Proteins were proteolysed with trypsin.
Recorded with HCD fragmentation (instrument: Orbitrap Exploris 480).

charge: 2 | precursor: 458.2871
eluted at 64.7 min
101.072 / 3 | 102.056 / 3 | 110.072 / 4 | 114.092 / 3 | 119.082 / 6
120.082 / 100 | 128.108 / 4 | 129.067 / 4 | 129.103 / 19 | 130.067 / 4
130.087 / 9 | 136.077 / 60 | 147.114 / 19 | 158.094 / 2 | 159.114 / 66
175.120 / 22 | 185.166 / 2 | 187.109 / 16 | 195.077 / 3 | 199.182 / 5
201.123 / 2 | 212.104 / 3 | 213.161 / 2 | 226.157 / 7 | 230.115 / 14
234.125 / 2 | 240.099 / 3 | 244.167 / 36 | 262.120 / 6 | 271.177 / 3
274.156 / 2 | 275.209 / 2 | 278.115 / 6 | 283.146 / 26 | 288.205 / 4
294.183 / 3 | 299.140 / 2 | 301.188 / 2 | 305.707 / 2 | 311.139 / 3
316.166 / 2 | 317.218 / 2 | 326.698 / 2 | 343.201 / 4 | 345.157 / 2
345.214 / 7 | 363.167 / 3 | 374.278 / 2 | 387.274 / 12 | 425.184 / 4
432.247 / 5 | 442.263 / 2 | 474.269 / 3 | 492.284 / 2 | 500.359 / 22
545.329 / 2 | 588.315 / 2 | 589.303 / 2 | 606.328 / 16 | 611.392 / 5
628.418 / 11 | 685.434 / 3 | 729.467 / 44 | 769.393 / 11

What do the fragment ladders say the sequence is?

A precursor at m/z 458.2871 with charge 2+ means a neutral mass of 914.560 Da.

In the y series, reading runs from the C-terminus and begins at water plus a proton (19.018):
y1 175.120: +156.102 = R
y2 288.205: +113.085 = L/I
y3 387.274: +99.069 = V
y4 500.359: +113.085 = L/I
y5 628.418: +128.059 = Q
y6 729.467: +101.049 = T
How far from the last y ion to MH+? 186.10 = a gap that could be S + V

Sequence with mass gaps: <gap 186.10>TQLVLR. Any L could be I.

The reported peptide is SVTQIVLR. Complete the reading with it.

186.10 = SV (calculated 186.100)
Whole peptide: calculated 914.555 Da, measured 914.560.

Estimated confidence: 0.99
Assigned peaks: a2 159.114; y6 729.467; y1 175.120; y4 500.359; b2 187.109; y3 387.274; y5 628.418; y5-17 611.392; y2 288.205; internal TQI 343.201; immonium Q 101.072; y2-17 271.177; y1-17 158.094
Probable second peptide in the scan: FYNFTPK, 2+, precursor 458.73. Ions: y1 147.114; y2 244.167; b2 311.139; y3 345.214; b3 425.184; y4 492.284; y5 606.328; y6 769.393